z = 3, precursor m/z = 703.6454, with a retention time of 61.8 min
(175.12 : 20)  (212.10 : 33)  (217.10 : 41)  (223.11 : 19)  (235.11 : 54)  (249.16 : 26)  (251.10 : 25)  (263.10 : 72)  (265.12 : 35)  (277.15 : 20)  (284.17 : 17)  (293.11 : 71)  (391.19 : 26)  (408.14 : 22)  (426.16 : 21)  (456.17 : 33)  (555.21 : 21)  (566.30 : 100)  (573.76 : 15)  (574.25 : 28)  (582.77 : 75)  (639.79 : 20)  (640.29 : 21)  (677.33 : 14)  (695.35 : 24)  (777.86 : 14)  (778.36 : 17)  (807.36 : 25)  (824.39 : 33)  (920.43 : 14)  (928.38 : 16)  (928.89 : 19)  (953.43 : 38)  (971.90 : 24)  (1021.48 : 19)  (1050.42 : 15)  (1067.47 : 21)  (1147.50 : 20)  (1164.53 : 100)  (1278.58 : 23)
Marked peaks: 284.17 is y2; 566.30 is y5; 695.35 is y6; 824.39 is y7; 953.43 is y8; 1067.47 is y9; 1164.53 is y10; 582.77 is y10 2+; 1278.58 is y11; 639.79 is y11 2+; 777.86 is y13 2+; 263.10 is b2; 426.16 is b3; 555.21 is b4; 677.33 is y6-H2O; 807.36 is y7-NH3; 1147.50 is y10-NH3; 573.76 is y10-H2O 2+; 574.25 is y10-NH3 2+; 928.38 is b7-NH3; 235.11 is a2; 212.10 is internal-NP; 249.16 is internal-YL-CO; 265.12 is internal-YE-CO; 277.15 is internal-YL; 293.11 is internal-YE; 391.19 is internal-YLN; 408.14 is internal-DYE; 456.17 is internal-YEY; 640.29 is y11 2+ isotope
Proposed peptides:
  FDYEYLNPNEEEPNAHK (0.99)
Mods: none
Chemical formula: C94H129N23O33
Theoretical neutral mass: 2107.9123 Da
Backbone bonds with an ion: 11 of 16
Source protein: Nuclear factor of activated T-cells, cytoplasmic 2 (NFATC2, Q13469)
Measured neutral mass: 2107.914 Da
Order not fixed by the main ion series: F1-D2, Y5-L6, P13-A15, H16-K17

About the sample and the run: Sample origin: Homo sapiens. The sample: strain: K562; treatment: none (nuclear proteome); extract: nuclear extract, FASP digest; method: label-free, SAX fractionation; fraction: SAX pH 3. Note that fragmentation was by HCD.